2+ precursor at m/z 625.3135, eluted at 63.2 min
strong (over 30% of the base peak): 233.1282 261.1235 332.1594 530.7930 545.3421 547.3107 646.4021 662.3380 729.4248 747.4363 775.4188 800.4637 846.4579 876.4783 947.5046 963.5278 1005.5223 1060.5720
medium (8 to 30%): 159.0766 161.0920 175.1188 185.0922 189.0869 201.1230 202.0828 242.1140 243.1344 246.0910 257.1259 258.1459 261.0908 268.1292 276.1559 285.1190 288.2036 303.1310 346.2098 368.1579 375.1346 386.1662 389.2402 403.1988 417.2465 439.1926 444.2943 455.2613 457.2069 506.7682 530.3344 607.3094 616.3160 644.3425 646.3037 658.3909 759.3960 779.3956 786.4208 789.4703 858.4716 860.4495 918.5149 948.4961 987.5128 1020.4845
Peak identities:
y(2) +EK 276.1559
y(3) +I 389.2402
y(5) +SA 547.3107
y(6) +D 662.3380
y(7) +L 775.4188
y(8) +A 846.4579
y(9) +T 947.5046
b(3) +SGG 202.0828
b(4) +T 303.1310
y(2)-H2O 258.1459
b(4)-H2O 285.1190
b(5)-H2O 386.1662
b(6)-H2O 457.2069
p-H2O++ 616.3160
Sequence: SGGTTALDSAIEK
Estimated probability: 0.90
Mods: none; Calculated mass: 1248.6198 Da; Precursor mass error: -5.8 ppm; Intensity explained: 26%; Protein: Ferredoxin oxidoreductase gamma subunit (forG2, O67231); Position in protein: 179-191; Measured neutral mass: 1248.612 Da

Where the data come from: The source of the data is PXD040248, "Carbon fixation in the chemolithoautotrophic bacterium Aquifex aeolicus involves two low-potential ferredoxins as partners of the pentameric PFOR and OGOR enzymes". The sample was obtained from Aquifex aeolicus. The sample: strain: VF5; material: cells; medium: SME mineral medium with thiosulfate under H2/CO2; time: late exponential phase; extract: total protein extract (5% SDS), S-Trap digestion. The sample was digested using trypsin. Note that the data were acquired on Q Exactive with HCD fragmentation.